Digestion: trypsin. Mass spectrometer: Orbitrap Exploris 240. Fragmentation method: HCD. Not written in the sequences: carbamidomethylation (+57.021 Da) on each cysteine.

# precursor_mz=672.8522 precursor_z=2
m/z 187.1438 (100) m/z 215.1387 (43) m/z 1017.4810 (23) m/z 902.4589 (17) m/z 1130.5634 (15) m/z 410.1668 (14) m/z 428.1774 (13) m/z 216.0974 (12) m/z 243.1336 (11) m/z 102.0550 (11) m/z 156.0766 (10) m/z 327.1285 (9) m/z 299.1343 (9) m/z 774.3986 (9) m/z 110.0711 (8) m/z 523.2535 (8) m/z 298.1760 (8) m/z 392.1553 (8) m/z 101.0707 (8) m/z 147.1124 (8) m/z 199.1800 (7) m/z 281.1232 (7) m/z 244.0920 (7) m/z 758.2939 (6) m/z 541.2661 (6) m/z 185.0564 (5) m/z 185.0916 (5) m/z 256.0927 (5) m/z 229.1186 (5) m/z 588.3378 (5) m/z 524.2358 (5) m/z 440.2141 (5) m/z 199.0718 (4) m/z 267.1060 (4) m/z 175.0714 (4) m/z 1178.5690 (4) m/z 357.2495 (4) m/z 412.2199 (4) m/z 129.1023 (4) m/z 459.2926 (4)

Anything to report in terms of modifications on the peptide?
No, none to report.

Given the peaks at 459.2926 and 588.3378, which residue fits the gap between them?
The residue matching the gap of 129.0452 is glutamate (E), residue mass 129.0426.

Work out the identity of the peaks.
147.1124 [y1], 459.2926 [y4], 588.3378 [y5], 774.3986 [y7], 902.4589 [y9], 1017.4810 [y10], 1130.5634 [y11], 215.1387 [b2], 129.1023 [y1-H2O], 187.1438 [a2], 229.1186 [int. ID], 244.0920 [int. DGA], 101.0707 [imm. Q], 102.0550 [imm. E]

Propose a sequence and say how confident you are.
TIIDGAGEEQAIK [confident]

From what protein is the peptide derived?
Chaperonin GroEL (groL, A0ABD4KMS5, Vibrio anguillarum), residues 331 to 343 (shared; other genes: 1).

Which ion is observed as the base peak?
The identity of the m/z 187.1438 peak is a2: the first 2 residues (TI), charge 1+, minus CO.

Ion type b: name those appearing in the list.
b2.

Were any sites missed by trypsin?
Zero missed sites.